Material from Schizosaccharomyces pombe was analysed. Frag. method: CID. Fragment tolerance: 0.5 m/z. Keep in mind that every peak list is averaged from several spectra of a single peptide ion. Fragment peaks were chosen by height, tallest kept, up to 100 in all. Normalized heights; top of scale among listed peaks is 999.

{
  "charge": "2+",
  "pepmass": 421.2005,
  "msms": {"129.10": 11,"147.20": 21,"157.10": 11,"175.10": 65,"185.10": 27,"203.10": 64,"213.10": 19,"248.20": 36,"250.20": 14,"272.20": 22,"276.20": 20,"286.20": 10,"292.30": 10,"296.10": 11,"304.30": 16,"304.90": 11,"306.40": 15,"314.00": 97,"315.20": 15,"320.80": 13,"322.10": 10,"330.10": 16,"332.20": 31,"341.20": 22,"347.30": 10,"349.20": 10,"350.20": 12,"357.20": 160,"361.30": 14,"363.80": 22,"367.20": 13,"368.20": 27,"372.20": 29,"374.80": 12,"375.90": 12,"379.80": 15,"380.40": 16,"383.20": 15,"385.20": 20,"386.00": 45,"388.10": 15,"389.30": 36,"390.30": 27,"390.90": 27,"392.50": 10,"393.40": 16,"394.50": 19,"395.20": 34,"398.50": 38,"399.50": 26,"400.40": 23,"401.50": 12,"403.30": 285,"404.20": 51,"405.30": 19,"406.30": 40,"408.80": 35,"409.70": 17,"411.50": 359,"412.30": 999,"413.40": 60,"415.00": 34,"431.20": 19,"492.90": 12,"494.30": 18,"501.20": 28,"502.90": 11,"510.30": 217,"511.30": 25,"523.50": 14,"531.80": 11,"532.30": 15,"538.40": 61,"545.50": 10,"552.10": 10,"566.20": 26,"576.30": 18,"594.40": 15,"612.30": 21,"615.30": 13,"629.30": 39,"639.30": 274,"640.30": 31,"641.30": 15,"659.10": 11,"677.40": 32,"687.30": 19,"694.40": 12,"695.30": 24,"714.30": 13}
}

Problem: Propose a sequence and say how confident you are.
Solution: DSEVYTK (high, 99%)

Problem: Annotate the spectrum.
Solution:
y(1): 147.20
y(2): 248.20
y(4): 510.30
y(5): 639.30
b(2): 203.10
b(3): 332.20
b(6): 695.30
b(2)-H2O: 185.10
b(3)-H2O: 314.00
b(6)-H2O: 677.40
a(2): 175.10
a(4): 403.30
precursor-H2O²⁺: 412.30
y(4)+i: 511.30
y(5)+i: 640.30

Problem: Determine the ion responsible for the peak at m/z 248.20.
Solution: m/z 248.20: y(2), the last 2 residues (TK), charge 1+.

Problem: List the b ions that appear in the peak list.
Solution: b2, b3 and b6.

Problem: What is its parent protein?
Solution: Protein arginine N-methyltransferase skb1 (skb1, P78963), residues 495 to 501.